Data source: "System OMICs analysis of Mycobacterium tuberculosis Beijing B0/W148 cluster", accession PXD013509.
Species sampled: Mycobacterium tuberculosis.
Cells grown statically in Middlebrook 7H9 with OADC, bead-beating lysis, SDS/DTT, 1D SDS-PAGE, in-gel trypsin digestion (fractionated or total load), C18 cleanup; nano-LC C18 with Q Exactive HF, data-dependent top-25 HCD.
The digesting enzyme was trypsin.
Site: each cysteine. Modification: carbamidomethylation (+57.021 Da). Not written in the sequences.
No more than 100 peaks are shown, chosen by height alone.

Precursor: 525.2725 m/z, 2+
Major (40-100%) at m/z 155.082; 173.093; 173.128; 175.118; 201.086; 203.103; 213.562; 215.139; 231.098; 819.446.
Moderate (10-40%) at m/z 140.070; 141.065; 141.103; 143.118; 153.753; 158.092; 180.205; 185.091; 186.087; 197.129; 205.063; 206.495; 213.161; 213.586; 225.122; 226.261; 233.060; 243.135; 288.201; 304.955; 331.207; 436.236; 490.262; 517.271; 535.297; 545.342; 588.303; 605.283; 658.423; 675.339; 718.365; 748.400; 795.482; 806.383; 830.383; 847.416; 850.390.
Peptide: TEANVVNFR (prob. 99%)
Mass error: +0.3 ppm | Intensity explained: 24% | Protein: Leucine--tRNA ligase (leuS, P9WFV1) | Position in protein: 138-146 | Protein's organism: Mycobacterium tuberculosis | Neutral mass: 1048.530 Da
Ion assignments:
m/z 158.09: y1-NH3
m/z 175.12: y1
m/z 203.10: a2
m/z 231.10: b2
m/z 436.24: y3
m/z 535.30: y4
m/z 748.40: y6
m/z 819.45: y7